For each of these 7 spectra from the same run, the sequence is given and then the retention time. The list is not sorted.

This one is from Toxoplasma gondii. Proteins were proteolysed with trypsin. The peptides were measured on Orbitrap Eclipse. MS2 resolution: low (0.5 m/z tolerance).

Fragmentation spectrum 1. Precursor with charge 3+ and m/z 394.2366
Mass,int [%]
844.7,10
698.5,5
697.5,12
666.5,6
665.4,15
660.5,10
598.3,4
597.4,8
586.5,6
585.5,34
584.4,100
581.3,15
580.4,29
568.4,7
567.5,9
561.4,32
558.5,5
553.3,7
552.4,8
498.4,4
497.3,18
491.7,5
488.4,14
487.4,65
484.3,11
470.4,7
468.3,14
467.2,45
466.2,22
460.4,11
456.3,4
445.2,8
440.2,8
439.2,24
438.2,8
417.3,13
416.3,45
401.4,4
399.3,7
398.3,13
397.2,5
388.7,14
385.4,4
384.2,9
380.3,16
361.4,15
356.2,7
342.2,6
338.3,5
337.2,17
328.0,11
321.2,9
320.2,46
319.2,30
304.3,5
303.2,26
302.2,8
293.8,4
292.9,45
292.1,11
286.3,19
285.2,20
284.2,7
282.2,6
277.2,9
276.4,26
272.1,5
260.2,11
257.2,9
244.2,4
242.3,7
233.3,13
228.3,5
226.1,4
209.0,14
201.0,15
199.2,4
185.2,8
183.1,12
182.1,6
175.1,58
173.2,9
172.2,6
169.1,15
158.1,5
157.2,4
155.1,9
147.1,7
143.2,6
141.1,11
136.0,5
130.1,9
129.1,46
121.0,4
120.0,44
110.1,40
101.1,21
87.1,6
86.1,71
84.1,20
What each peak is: y1 +R 175.1 | y2 +K 303.2 | y3 +L 416.3 | y4 +A 487.4 | y4++ 244.2 | y5 +P 584.4 | y5++ 292.9 | y6 +L 697.5 | y7 +F 844.7 | b3 +QAH 337.2 | b3++ 169.1 | b4 +F 484.3 | b5 +L 597.4 | y1-H2O 157.2 | y1-NH3 158.1 | y2-H2O 285.2 | y3-H2O 398.3 | y4-NH3 470.4 | b2-H2O 182.1 | b2-NH3 183.1 | b3-H2O 319.2 | b4-H2O 466.2 | b4-NH3 467.2 | a1 101.1 | a2 172.2 | a4 456.3 | immonium L/I 86.1 | immonium H 110.1 | immonium F 120.0 | y3 isotope 417.3 | b4-NH3 isotope 468.3 | y4 isotope 488.4 | y5 isotope 585.5 | y6 isotope 698.5
Shortlist:
1. QAHFLPALKR (prob. 99%)
Recorded at 23.4 min

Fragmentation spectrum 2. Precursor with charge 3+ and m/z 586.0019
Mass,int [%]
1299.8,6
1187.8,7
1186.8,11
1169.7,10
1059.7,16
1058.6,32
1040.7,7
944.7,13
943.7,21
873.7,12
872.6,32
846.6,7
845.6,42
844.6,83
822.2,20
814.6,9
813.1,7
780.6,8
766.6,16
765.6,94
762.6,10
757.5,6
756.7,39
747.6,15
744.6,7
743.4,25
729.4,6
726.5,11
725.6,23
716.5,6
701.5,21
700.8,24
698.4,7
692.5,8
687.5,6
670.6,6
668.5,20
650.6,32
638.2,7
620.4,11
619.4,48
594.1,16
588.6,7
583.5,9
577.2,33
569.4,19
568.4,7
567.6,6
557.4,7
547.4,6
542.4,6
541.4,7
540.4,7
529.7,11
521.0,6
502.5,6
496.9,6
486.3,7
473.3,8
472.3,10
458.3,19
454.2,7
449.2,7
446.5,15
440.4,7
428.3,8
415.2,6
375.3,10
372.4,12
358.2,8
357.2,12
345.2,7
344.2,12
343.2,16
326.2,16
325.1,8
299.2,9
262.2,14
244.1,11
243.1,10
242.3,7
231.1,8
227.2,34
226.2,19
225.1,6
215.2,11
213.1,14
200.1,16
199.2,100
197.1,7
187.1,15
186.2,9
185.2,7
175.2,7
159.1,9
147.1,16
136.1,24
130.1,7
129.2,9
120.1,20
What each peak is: y1 +K 147.1 | y2 +D 262.2 | y3 +L 375.3 | y5 +PF 619.4 | y6 +K 747.6 | y7 +P 844.6 | y8 +V 943.7 | y8++ 472.3 | y9 +D 1058.6 | y10 +Q 1186.8 | y10++ 594.1 | y11 +L 1299.8 | y11++ 650.6 | y12++ +T 700.8 | y13++ +E 765.6 | y14++ +L 822.2 | b2 +LL 227.2 | b6 698.4 | b10++ 569.4 | y1-H2O 129.2 | y2-H2O 244.1 | y3-H2O 357.2 | y6-H2O 729.4 | y13-H2O++ 756.7 | y14-H2O++ 813.1 | a2 199.2 | immonium F 120.1 | y5 isotope 620.4 | y7 isotope 845.6 | y8 isotope 944.7 | y9 isotope 1059.7 | y10 isotope 1187.8
Shortlist:
1. LLETLQDVPKPFLDK (prob. 99%)
Recorded at 77.6 min

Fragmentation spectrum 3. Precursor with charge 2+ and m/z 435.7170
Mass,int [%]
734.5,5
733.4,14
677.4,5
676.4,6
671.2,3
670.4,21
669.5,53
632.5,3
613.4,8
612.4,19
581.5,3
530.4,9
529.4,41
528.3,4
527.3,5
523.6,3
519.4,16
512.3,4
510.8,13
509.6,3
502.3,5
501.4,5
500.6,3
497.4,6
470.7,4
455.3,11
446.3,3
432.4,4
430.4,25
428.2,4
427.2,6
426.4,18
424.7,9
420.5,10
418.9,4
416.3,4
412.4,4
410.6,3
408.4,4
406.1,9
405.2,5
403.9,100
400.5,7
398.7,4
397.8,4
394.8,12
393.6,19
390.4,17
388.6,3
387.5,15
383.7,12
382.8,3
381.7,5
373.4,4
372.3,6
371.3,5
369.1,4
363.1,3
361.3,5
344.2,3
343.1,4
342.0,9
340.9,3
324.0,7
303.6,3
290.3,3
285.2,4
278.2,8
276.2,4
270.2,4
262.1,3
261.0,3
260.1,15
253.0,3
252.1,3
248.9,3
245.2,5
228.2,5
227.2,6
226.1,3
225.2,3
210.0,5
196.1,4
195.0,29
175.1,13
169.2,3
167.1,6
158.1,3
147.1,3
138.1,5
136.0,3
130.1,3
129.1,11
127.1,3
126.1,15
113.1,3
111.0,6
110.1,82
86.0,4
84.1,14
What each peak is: y1 +R 175.1 | y3 +VS 361.3 | y5 +PA 529.4 | y6 +M(+15.99) 676.4 | y7 +G 733.4 | b2 +HG 195.0 | b3 +M(+15.99) 342.0 | b3-H2O 324.0 | a2 167.1 | y5 isotope 530.4 | y7 isotope 734.5
Shortlist:
1. HGM(+15.99)PAVSR (prob. 99%)
Recorded at 11.1 min

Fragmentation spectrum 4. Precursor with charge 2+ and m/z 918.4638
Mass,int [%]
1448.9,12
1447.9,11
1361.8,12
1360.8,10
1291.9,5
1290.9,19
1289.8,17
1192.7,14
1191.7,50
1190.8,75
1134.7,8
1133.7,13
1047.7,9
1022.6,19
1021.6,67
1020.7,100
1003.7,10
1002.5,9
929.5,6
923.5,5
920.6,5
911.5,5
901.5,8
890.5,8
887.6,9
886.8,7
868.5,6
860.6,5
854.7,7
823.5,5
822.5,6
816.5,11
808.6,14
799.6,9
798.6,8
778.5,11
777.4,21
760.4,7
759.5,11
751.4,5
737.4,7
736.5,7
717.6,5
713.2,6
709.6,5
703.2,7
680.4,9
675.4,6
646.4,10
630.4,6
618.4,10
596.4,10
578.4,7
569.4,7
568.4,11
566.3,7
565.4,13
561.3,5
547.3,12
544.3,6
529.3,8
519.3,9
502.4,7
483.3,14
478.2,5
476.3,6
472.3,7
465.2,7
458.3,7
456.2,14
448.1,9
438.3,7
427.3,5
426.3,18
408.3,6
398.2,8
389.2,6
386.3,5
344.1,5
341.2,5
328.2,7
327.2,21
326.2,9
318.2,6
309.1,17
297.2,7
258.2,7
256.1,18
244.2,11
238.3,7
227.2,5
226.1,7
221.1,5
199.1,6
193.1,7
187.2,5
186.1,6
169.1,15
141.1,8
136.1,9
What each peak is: y2 +PK 244.2 | y4 +SF 478.2 | y5 +S 565.4 | y6 +D 680.4 | y7 +A 751.4 | y8 +A 822.5 | y9 +T 923.5 | y10 +P 1020.7 | y11 +L 1133.7 | y12 +G 1190.8 | y13 +V 1289.8 | y14 +A 1360.8 | y15 +S 1447.9 | y17++ +PA 808.6 | b2 +GY 221.1 | b3 +P 318.2 | b4 +A 389.2 | b5 +S 476.3 | b6 +A 547.3 | b7 +V 646.4 | b9 +GL 816.5 | y10-NH3 1003.7 | b5-H2O 458.3 | b6-H2O 529.3 | b9-H2O 798.6 | a6 519.3 | a7 618.4 | a8 675.4 | immonium Y 136.1 | y10 isotope 1021.6 | y11 isotope 1134.7 | y12 isotope 1191.7 | y15 isotope 1448.9
Shortlist:
1. GYPASAVGLPTAADSSFPK (prob. 99%)
Recorded at 70.2 min

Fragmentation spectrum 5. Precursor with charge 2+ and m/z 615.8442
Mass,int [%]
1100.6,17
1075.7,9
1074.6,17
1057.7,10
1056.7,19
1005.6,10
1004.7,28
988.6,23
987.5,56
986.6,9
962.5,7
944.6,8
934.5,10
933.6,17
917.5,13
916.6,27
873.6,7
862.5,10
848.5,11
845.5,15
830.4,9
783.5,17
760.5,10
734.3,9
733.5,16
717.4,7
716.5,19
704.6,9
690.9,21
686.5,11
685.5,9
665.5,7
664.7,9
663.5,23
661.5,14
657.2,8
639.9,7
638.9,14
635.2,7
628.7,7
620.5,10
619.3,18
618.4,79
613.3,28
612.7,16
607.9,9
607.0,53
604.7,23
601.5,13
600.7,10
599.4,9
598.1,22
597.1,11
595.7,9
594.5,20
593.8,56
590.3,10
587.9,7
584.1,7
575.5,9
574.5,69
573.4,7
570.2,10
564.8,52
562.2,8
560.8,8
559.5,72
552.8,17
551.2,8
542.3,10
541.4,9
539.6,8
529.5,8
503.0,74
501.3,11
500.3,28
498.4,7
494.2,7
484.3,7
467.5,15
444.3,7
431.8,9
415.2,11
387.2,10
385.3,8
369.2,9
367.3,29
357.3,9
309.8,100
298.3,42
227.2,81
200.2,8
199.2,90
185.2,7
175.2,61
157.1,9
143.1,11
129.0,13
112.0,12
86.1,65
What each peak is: y1 +R 175.2 | y5 618.4 | y5++ 309.8 | y6 +D 733.5 | y6++ 367.3 | y7 +E 862.5 | y7++ 431.8 | y8 +A 933.6 | y8++ 467.5 | y9 +A 1004.7 | y9++ 503.0 | y10++ +L 559.5 | b2 +IL 227.2 | b3 +A 298.3 | b4 +A 369.2 | b5 +E 498.4 | b6 +D 613.3 | b10 1056.7 | y3-NH3 415.2 | y9-H2O 986.6 | y9-NH3 987.5 | y10-NH3 1100.6 | a2 199.2 | p-H2O++ 607.0 | y5 isotope 619.3 | y6 isotope 734.3 | y8 isotope 934.5 | y9-NH3 isotope 988.6 | y9 isotope 1005.6 | b10 isotope 1057.7
Shortlist:
1. ILAAEDSVTRR (prob. 99%)
Recorded at 19.4 min

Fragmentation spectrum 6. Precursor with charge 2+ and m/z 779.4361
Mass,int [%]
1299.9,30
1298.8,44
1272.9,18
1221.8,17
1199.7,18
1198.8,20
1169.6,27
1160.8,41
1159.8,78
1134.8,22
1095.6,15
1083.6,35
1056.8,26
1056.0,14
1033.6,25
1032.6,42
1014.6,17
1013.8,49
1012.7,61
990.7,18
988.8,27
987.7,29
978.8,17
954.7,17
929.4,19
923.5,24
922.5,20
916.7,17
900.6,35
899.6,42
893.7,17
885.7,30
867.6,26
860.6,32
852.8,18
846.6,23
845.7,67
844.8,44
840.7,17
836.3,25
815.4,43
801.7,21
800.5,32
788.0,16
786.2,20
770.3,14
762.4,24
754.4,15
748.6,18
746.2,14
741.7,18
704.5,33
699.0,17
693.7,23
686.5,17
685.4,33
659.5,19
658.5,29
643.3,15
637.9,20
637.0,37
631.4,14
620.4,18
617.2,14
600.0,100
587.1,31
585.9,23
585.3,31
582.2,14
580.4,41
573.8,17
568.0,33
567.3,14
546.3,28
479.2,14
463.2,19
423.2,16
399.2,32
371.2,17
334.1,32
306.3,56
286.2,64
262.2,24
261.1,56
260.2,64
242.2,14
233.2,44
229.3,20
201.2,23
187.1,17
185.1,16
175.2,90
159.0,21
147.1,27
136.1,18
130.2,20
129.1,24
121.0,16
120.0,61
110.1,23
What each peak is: y1 +K 147.1 | y2 +L 260.2 | y6 685.4 | y7 +D 800.5 | y8 +V 899.6 | y9 +L 1012.7 | y10 +F 1159.8 | y10++ 580.4 | y11 +L 1272.9 | y11++ 637.0 | y12++ +I 693.7 | b3 +GDI 286.2 | b4 +L 399.2 | b5 +F 546.3 | b12 1298.8 | y1-H2O 129.1 | y2-H2O 242.2 | a6 631.4 | immonium F 120.0 | y6 isotope 686.5 | y9 isotope 1013.8 | y10 isotope 1160.8 | b12 isotope 1299.9
Shortlist:
1. GDILFLVDRGPDLK (prob. 99%)
Recorded at 78.4 min

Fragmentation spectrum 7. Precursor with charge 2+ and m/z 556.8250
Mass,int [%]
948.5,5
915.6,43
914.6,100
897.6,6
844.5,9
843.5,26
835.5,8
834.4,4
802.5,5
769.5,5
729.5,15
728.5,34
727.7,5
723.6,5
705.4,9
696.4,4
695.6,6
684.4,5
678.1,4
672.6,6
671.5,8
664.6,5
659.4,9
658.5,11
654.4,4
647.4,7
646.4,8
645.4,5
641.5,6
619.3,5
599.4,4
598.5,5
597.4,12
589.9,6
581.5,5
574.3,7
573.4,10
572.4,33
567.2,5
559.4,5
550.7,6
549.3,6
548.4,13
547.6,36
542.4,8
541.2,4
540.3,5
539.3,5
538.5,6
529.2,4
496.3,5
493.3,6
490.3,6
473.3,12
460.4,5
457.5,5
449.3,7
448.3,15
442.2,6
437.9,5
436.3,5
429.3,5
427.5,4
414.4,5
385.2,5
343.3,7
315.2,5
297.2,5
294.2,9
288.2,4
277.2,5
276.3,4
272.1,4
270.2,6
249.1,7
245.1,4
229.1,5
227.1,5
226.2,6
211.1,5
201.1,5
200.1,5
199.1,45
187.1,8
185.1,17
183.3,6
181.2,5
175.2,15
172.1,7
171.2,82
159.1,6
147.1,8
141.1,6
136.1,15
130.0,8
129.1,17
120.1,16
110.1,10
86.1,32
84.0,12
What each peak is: y1 +R 175.2 | y2 +L 288.2 | y4 +NA 473.3 | y5 +V 572.4 | y6 +V 671.5 | y7 +G 728.5 | y8 +D 843.5 | y9 +A 914.6 | b2 +VV 199.1 | b4 +AD 385.2 | b5 +G 442.2 | y6-NH3 654.4 | b2-H2O 181.2 | a2 171.2 | p-H2O++ 547.6 | immonium L/I 86.1 | y5 isotope 573.4 | y7 isotope 729.5 | y8 isotope 844.5 | y9 isotope 915.6
Shortlist:
1. VVADGVVNALR (prob. 99%)
Recorded at 50.5 min